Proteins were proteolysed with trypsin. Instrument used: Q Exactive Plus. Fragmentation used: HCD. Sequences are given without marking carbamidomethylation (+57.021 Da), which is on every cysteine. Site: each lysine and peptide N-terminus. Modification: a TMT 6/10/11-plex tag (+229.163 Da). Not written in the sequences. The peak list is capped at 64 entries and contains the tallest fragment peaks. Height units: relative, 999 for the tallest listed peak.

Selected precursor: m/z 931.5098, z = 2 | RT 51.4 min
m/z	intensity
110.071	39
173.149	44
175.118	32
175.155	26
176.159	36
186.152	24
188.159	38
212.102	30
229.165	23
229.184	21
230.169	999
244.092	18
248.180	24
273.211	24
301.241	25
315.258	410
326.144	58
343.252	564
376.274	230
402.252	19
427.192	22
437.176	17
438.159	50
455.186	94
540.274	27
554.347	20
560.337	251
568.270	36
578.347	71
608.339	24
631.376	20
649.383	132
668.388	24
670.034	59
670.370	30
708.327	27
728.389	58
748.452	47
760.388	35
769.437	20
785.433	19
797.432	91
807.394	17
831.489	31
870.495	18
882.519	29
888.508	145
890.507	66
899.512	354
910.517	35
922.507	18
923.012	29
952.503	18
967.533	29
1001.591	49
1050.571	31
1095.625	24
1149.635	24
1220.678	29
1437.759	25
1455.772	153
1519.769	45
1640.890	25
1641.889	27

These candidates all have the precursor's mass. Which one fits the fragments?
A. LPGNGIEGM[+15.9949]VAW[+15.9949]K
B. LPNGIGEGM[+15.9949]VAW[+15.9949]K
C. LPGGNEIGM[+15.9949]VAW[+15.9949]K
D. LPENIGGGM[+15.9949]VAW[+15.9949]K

Candidate C: LPGGNEIGM[+15.9949]VAW[+15.9949]K.

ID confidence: fairly confident, 90%
Assigned peaks: {"y1": 376.274, "y2": 578.347, "y3": 649.383, "y4": 748.452, "y6": 952.503, "y12": 1519.769, "y12++": 760.388, "b1": 343.252, "b4": 554.347, "b5": 668.388, "b6": 797.432, "b7": 910.517, "b8": 967.533, "y2-H2O": 560.337, "y3-H2O": 631.376, "y5-CH4SO": 831.489, "y6-CH4SO": 888.508, "y7-CH4SO": 1001.591, "y12-CH4SO": 1455.772, "y12-CH4SO++": 728.389, "b9-CH4SO": 1050.571, "b10-CH4SO": 1149.635, "b11-CH4SO": 1220.678, "a1": 315.258, "a6": 769.437, "a7": 882.519, "parent-CH4SO++": 899.512, "parent-H2O++": 922.507, "internal PGG": 212.102, "internal PGGN": 326.144, "internal PGGNE": 455.186, "internal PGGNEI": 568.270, "intact tag": 230.169, "parent-H2O++ iso1": 923.012}